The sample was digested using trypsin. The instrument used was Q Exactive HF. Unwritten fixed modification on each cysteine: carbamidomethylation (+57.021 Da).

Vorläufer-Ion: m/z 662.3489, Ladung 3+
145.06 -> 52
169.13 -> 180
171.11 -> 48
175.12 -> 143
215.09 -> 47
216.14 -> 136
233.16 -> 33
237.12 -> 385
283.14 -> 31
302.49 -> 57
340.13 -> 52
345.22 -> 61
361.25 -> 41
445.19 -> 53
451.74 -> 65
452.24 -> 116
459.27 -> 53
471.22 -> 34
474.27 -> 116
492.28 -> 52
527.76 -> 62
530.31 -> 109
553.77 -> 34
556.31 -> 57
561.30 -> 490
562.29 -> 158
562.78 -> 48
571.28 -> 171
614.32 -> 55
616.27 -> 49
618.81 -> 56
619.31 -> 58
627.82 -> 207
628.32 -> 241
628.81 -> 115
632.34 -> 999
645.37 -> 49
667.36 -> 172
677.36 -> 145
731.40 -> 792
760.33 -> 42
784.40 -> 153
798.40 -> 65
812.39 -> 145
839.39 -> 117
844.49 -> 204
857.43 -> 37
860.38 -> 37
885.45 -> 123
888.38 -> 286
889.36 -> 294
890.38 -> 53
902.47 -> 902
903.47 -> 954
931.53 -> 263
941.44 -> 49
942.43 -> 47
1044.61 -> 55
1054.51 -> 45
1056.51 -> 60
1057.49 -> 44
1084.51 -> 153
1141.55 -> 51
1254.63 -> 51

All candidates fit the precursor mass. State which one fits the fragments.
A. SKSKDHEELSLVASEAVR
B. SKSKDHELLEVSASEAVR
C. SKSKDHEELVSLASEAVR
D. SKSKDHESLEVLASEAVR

A. b and y ions that find a matching peak: 21 for A, 9 for B, 15 for C and 12 for D.

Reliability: 99%
Peak identities: 171.11 VA internal, 175.12 y1+, 216.14 b2+, 345.22 y3+, 471.22 b8++, 474.27 y4+, 527.76 b9++, 561.30 y5+, 571.28 b10++, 614.32 y6-H2O+, 618.81 b11-H2O++, 619.31 b11-NH3++, 627.82 b11++, 628.32 b11++ iso1, 632.34 y6+, 677.36 b12++, 731.40 y7+, 784.40 a7+, 812.39 b7+, 844.49 y8+, 885.45 y16++, 931.53 y9+, 941.44 b8+, 1044.61 y10+, 1054.51 b9+, 1141.55 b10+, 1254.63 b11+